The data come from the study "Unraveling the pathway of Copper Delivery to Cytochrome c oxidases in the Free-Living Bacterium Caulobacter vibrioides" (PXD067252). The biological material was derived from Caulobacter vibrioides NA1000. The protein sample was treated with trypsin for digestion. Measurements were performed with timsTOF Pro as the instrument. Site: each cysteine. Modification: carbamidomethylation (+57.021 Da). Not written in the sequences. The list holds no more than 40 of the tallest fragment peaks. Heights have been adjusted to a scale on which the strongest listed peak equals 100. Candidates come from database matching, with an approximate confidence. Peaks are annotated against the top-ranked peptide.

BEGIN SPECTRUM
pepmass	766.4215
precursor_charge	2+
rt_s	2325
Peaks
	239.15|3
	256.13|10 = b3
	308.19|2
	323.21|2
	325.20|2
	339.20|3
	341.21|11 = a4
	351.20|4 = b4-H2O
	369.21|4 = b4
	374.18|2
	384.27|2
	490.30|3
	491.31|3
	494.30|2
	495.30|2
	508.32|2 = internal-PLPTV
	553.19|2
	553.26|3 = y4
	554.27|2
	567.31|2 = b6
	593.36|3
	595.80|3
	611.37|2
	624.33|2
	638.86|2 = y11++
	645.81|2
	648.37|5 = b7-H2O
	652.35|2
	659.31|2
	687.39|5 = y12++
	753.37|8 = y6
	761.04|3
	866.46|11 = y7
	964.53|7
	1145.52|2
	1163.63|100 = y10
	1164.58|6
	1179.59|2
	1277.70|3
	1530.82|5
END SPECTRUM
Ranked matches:
#1 GTPLPTVITVYQDK [very strong]
Calculated monoisotopic mass: 1530.8294 Da | Matched intensity: 70% | Protein: Large ribosomal subunit protein uL11 (rplK, B8H0P4) | Residues: 52-65